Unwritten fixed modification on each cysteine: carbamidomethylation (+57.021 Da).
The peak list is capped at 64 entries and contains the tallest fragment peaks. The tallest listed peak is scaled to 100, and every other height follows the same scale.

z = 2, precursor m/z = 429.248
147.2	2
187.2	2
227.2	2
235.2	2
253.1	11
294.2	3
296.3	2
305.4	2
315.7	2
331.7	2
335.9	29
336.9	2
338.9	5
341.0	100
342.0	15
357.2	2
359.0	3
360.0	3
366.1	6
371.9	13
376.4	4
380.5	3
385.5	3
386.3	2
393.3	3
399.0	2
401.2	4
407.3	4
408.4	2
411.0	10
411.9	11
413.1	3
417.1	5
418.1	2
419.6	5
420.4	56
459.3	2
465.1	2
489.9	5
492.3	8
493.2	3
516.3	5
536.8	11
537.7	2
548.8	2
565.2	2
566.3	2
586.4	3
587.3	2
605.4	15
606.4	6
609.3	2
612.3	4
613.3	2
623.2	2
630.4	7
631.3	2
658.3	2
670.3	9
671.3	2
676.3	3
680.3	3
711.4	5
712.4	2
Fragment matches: 393.3 [y3 +FVK] | 492.3 [y4 +V] | 605.4 [y5 +I] | 371.9 [y6++ +H] | 253.1 [b2 +DH] | 366.1 [b3 +I] | 612.3 [b5 +VF] | 711.4 [b6 +V] | 420.4 [prec-H2O++] | 493.2 [y4 isotope] | 606.4 [y5 isotope] | 613.3 [b5 isotope] | 712.4 [b6 isotope]
Candidate: DHIVFVK (98%)
Elemental formula: C41H64N10O10; Theoretical neutral mass: 856.4807 Da; Backbone bonds with an ion: 6 of 6; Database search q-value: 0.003; Observed mass: 856.481 Da; Residues the ladder does not order: none

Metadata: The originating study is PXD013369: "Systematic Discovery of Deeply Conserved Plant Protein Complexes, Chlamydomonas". The origin of the sample is Chlamydomonas reinhardtii. Sample details: run type: fraction series; material: whole cells; fraction: 50. Proteolytic enzyme: trypsin. Peptides were fragmented with CID. Fragment masses are of low resolution, good to about 0.5 m/z.